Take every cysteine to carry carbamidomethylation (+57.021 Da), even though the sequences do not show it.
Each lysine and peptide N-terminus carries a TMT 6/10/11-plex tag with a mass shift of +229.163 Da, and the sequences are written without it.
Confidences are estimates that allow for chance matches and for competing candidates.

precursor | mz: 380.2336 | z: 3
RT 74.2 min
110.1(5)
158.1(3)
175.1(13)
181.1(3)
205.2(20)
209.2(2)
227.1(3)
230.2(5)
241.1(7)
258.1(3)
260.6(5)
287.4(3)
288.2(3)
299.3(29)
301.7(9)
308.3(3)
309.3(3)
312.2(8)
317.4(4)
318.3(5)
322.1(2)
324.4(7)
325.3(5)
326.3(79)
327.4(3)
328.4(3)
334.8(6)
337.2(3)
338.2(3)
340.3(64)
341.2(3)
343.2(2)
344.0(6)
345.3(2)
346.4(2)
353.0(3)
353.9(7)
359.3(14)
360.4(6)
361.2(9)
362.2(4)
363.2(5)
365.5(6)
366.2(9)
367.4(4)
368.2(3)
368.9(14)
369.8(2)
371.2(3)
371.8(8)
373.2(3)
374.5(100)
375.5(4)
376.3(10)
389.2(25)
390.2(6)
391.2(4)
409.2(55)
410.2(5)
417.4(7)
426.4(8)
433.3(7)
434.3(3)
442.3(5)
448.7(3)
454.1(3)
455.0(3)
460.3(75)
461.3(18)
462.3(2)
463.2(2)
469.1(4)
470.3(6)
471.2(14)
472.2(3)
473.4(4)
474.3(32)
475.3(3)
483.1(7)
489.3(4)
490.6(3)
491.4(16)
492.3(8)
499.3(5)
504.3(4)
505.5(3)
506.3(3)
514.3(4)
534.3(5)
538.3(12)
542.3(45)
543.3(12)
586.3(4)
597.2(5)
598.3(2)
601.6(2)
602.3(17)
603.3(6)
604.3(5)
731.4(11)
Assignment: IQAHATLR (secure, 99%)
Mods: only the fixed ones
Theoretical neutral mass: 1137.6821 Da
Explained intensity: 45%
Cleavages seen: 7 of 7
From protein: Dihydropyrimidine dehydrogenase [NADP(+)] (Dpyd, O89000)
Species: Rattus norvegicus
Measured neutral mass: 1137.679 Da
Order not fixed by the main ion series: none
Peaks accounted for: 175.1: y1, 288.2: y2, 389.2: y3, 460.3: y4, 597.2: y5, 299.3: y5^2, 343.2: b1, 471.2: b2, 542.3: b3, 340.3: b4^2, 474.3: b7-H2O^2 or b7-NH3^2, 374.5: precursor-H2O^3, 110.1: H immonium, 390.2: y3 M+1, 461.3: y4 M+1, 472.2: b2 M+1, 543.3: b3 M+1, 598.3: y5 M+1

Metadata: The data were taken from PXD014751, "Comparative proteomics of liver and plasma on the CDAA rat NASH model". Species: Rattus norvegicus. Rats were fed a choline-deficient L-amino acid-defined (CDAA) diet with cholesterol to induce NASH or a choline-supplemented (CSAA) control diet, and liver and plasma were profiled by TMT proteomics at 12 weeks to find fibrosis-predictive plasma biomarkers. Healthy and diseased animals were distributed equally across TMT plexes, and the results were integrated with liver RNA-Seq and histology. Experimental condition: strain: Han Wistar (RjHan:WI); time: 12 weeks on diet; diet: CDAA and CSAA animals mixed in one TMT plex. Enzymatic digestion was performed using trypsin. For these measurements the instrument was Orbitrap Fusion Lumos and fragmentation was done by CID. Fragment masses are of low resolution, good to about 0.5 m/z.